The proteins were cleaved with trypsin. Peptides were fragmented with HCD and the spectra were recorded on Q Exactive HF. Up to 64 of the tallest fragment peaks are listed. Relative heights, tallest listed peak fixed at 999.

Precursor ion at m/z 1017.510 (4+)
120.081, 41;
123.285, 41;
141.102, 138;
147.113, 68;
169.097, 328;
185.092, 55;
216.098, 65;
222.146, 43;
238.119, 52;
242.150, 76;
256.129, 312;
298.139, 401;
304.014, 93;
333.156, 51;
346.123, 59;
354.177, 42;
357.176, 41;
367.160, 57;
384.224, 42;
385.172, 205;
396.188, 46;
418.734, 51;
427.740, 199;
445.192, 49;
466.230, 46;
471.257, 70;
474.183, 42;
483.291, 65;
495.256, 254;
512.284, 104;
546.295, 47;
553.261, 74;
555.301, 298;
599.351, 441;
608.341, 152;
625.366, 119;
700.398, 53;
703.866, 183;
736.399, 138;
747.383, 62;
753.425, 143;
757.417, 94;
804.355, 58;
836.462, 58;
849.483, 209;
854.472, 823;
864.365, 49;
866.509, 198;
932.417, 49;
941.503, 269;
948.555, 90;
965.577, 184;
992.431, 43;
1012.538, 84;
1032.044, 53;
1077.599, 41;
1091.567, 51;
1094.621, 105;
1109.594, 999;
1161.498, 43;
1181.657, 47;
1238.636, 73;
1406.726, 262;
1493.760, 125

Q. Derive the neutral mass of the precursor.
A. Result 4066.011 Da; calc: (m/z − 1.00728) × 4.

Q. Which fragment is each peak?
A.
m/z 120.081: immonium F
m/z 141.102: internal PA-CO
m/z 147.113: y1
m/z 169.097: internal PA
m/z 185.092: internal SP
m/z 216.098: internal SQ
m/z 238.119: internal SPA-H2O
m/z 242.150: b2
m/z 256.129: internal SPA
m/z 298.139: internal PAE
m/z 333.156: internal QGF
m/z 346.123: internal SEE
m/z 354.177: internal PQQ
m/z 384.224: internal IGNV
m/z 385.172: internal SPAE
m/z 396.188: b4-NH3
m/z 418.734: y8-H2O^2
m/z 427.740: y8^2
m/z 445.192: internal SEEV
m/z 466.230: internal PAEPA
m/z 471.257: y9^2
m/z 474.183: internal QSEE
m/z 495.256: b5-NH3
m/z 512.284: b5
m/z 546.295: y11-H2O^2
m/z 553.261: internal PAEPAS
m/z 555.301: y11^2
m/z 599.351: y5
m/z 608.341: b6-NH3
m/z 625.366: b6
m/z 700.398: y6
m/z 703.866: y14^2
m/z 736.399: b7-NH3
m/z 747.383: y15^2
m/z 753.425: b7
m/z 757.417: y7
m/z 836.462: y8-H2O
m/z 849.483: b8-NH3
m/z 854.472: y8
m/z 866.509: b8
m/z 941.503: y9
m/z 948.555: b9-NH3
m/z 965.577: b9
m/z 1012.538: y10
m/z 1077.599: b10-NH3
m/z 1094.621: b10
m/z 1109.594: y11
m/z 1181.657: b11
m/z 1238.636: y12
m/z 1406.726: y14
m/z 1493.760: y15

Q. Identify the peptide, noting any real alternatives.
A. QIGNVLQIVESC[+57.0215]SQLQGFQSEEVSPAEPASPGTPQQVK
ID confidence: 99%